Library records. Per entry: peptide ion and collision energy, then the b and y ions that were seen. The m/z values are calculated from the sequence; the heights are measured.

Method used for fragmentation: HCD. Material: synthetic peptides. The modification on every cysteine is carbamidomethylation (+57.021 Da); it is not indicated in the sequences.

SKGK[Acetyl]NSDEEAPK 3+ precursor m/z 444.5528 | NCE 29
147.113/37%(y1) 216.134/15%(b2) 244.166/100%(y2) 279.156/16%(b5++) 315.203/36%(y3) 322.672/7%(b6++) 443.261/30%(b4) 444.245/84%(y4) 557.304/25%(b5) 573.288/55%(y5)
688.315/34%(y6) 759.363/6%(b7) 775.347/7%(y7)

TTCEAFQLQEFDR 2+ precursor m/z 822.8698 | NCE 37
175.119/97%(y1) 203.103/26%(b2) 290.146/19%(y2) 363.133/8%(b3) 437.214/48%(y3) 492.176/11%(b4) 563.213/6%(b5) 566.257/41%(y4) 694.315/56%(y5) 710.281/1%(b6)
807.400/81%(y6) 935.458/63%(y7) 1082.526/100%(y8) 1153.564/80%(y9) 1282.606/38%(y10) 1442.637/27%(y11)

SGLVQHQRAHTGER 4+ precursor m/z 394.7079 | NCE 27
145.061/17%(b2) 175.119/8%(y1) 231.619/2%(y4++) 258.145/9%(b3) 361.183/9%(y3) 364.520/21%(y9+++) 407.206/12%(y10+++) 413.718/7%(y7++) 440.229/88%(y11+++) 462.231/11%(y4)
477.747/28%(y8++) 477.924/55%(y12+++) 496.931/100%(y13+++) 546.276/82%(y9++) 599.290/3%(y5) 610.306/74%(y10++) 659.840/40%(y11++) 670.327/1%(y6)

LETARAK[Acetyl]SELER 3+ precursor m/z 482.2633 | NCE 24
175.119/1%(y1) 243.134/12%(b2) 417.246/1%(y3) 515.786/1%(y8++) 551.304/7%(y9++) 601.828/100%(y10++) 633.320/2%(y5) 666.349/35%(y11++)

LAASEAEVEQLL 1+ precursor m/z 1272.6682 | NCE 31
132.102/4%(y1) 185.128/12%(b2) 245.186/6%(y2) 256.166/18%(b3) 343.198/12%(b4) 373.245/5%(y3) 472.240/37%(b5) 543.277/45%(b6) 672.320/100%(b7) 771.388/58%(b8)
900.431/39%(b9) 1028.490/25%(b10) 1141.573/26%(b11) 1159.584/9%(y11)

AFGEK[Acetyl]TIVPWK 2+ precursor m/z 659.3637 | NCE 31
147.113/6%(y1) 219.113/13%(b2) 276.134/7%(b3) 333.192/11%(y2) 405.177/2%(b4) 430.245/100%(y3) 457.279/5%(y7++) 529.313/18%(y4) 550.311/2%(y9++) 575.282/3%(b5)
623.845/3%(y10++) 642.397/7%(y5) 676.330/2%(b6) 743.445/21%(y6) 789.414/2%(b7) 888.483/2%(b8) 913.551/14%(y7) 1042.593/3%(y8) 1099.615/25%(y9)